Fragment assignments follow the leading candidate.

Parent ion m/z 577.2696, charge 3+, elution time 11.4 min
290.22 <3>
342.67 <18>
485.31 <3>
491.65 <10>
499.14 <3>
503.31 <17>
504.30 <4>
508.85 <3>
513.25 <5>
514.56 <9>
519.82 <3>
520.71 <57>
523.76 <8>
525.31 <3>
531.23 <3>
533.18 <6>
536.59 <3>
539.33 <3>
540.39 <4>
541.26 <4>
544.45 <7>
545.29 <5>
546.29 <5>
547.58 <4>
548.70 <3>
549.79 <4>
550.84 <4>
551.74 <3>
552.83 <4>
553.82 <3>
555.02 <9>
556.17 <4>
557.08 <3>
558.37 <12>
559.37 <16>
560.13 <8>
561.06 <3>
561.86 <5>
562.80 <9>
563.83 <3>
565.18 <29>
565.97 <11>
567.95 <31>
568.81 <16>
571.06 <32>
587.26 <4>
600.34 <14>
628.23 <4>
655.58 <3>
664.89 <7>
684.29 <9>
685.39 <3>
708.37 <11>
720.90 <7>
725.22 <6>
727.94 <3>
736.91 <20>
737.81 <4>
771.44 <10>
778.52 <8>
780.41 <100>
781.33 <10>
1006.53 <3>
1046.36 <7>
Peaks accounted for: y2 +DR = 290.22, y5 +PAE = 587.26, y6 +P = 684.29, y6++ = 342.67, y11++ = 600.34, y12++ +E = 664.89, y13++ +S = 708.37, y14++ +G = 736.91, y14+++ = 491.65, y15++ +S = 780.41, y15+++ = 520.71, y16+++ +I = 558.37, b6 = 531.23, b8 +GH = 725.22, b11 +PSH = 1046.36, b11++ = 523.76, b15++ = 720.90, b16++ +D = 778.52, y10-H2O++ = 562.80, y15-H2O++ = 771.44, y9++ or a6 = 503.31, y6 13C = 685.39
Rank 1: GISGSEGHPSHPPAEDR [0.99]
PTMs: none
Formula: C71H108N24O27
Precursor mass error: +3.1 ppm
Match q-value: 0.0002
Measured neutral mass: 1728.787 Da
Residues the ladder does not order: G7-H8, P9-H11, P13-E15

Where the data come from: Sample details: run type: standard; material: synthetic tryptic peptide pool. Run on Orbitrap Fusion ETD, fragmented with CID. Fragment masses are of low resolution, good to about 0.5 m/z. The peptides are synthetic standards.